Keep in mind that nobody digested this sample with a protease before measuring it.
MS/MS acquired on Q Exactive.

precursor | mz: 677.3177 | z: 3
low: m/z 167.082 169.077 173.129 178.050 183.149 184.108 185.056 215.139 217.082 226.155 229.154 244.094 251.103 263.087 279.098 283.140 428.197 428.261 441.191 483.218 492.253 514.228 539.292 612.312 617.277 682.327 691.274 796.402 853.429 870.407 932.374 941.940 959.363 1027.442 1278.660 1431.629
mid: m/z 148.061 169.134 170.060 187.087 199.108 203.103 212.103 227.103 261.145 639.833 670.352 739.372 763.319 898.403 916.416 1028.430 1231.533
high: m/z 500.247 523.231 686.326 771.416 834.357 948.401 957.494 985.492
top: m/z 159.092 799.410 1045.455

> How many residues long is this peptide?
It contains 16 residues.

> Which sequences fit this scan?
RDLDWLWPNAQRDSEE
Chance of being right: 99%

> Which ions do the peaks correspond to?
{"y9": 1045.46, "b6": 799.41, "Imm-W": 159.09, "b4": 500.25, "a6": 771.42, "b5": 686.33, "b7": 985.49, "y8": 948.40, "y7": 834.36, "y9++": 523.23, "a7": 957.49, "y1": 148.06, "PN internal": 212.10, "y6": 763.32, "y9-NH3": 1028.43, "y10": 1231.53, "b15++": 941.94, "PNA internal": 283.14, "y9-H2O": 1027.44, "PNAQRD internal": 682.33, "b4-NH3": 483.22, "y9-H2O++": 514.23, "SE internal": 217.08, "b3-H2O++": 184.11}

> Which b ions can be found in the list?
b4, b5, b6, b7 and b15.

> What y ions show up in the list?
y1, y6, y7, y8, y9 and y10.

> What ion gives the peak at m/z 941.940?
The peak at m/z 941.940 is the ion b15++, which here means the first 15 residues (RDLDWLWPNAQRDSE), charge 2+.